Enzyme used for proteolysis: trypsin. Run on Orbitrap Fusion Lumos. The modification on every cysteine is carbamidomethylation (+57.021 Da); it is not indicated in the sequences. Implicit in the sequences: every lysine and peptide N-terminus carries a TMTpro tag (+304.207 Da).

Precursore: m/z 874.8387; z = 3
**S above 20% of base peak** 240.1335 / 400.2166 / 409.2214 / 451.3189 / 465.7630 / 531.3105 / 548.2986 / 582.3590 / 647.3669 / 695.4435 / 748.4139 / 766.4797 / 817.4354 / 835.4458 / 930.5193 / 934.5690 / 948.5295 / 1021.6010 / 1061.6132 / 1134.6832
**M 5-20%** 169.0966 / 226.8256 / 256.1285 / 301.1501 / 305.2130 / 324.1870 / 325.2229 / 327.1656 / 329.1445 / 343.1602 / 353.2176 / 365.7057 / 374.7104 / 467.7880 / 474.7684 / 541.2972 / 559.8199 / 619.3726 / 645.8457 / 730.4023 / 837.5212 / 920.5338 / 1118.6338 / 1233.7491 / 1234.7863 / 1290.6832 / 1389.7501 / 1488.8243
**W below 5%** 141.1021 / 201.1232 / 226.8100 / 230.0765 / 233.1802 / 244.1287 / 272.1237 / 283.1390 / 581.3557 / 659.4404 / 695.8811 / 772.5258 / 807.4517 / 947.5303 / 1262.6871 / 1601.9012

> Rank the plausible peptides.
ENVTSIIGN(deam)GVVLSPAALMK
Confidence in the match: fairly high, 95%

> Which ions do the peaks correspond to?
mz,ion
141.1021,int PA-CO
169.0966,int PA
201.1232,int VT
230.0765,int GN(deam)G
240.1335,int PAA
256.1285,int SPA
272.1237,int N(deam)GV
305.2130,whole tag
327.1656,int SPAA
329.1445,int GN(deam)GV
343.1602,int IGN(deam)G
353.2176,int PAAL
451.3189,y1
467.7880,y6^2
548.2986,b2
582.3590,y2
619.3726,a3
647.3669,b3
695.4435,y3
730.4023,b4-H2O
748.4139,b4
766.4797,y4
807.4517,a5
817.4354,b5-H2O
835.4458,b5
837.5212,y5
920.5338,a6
930.5193,b6-H2O
934.5690,y6
948.5295,b6
1021.6010,y7
1061.6132,b7
1118.6338,b8
1134.6832,y8
1233.7491,y9
1262.6871,a10
1290.6832,b10
1389.7501,b11
1488.8243,b12
1601.9012,b13

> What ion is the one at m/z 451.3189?
The peak at m/z 451.3189 is assigned to y1, which represents the last residue (K), charge 1+.

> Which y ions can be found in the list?
y1, y2, y3, y4, y5, y6, y7, y8 and y9.

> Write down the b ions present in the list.
b2, b3, b4, b5, b6, b7, b8, b10, b11, b12 and b13.